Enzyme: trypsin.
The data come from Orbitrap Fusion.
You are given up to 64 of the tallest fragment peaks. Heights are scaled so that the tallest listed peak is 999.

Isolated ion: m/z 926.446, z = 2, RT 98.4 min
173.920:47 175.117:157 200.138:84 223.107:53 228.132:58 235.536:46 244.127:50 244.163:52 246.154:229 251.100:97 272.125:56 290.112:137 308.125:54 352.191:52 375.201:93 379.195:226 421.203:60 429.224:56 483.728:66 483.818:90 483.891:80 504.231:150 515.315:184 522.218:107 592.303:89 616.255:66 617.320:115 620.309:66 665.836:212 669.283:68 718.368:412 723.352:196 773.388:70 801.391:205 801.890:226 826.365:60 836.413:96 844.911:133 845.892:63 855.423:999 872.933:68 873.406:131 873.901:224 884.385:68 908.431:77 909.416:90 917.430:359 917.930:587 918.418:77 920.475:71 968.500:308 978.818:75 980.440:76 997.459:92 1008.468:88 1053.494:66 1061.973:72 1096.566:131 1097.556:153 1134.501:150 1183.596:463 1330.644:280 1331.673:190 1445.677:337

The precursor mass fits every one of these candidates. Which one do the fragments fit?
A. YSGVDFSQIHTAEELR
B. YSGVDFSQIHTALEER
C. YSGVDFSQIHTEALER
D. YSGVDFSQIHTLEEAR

Choice D (YSGVDFSQIHTLEEAR). b and y ions matched in the spectrum: 20 for A, 20 for B, 20 for C and 23 for D.

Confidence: 0.99
Fragment matches:
y1+	175.117
a2+	223.107
int. SGV	244.127
y2+	246.154
b2+	251.100
int. GVD	272.125
b3-H2O+	290.112
b3+	308.125
y3+	375.201
y4+	504.231
b5+	522.218
y10++	592.303
y5+	617.320
y11++	665.836
b6+	669.283
y6+	718.368
y12++	723.352
y14++	801.391
y14++ isotope	801.890
y15++	844.911
y7+	855.423
b8+	884.385
p-H2O++	917.430
p-NH3++	917.930
y8+	968.500
b9-NH3+	980.440
b9+	997.459
y9+	1096.566
b10+	1134.501
y10+	1183.596
b12-H2O+	1330.644
y12+	1445.677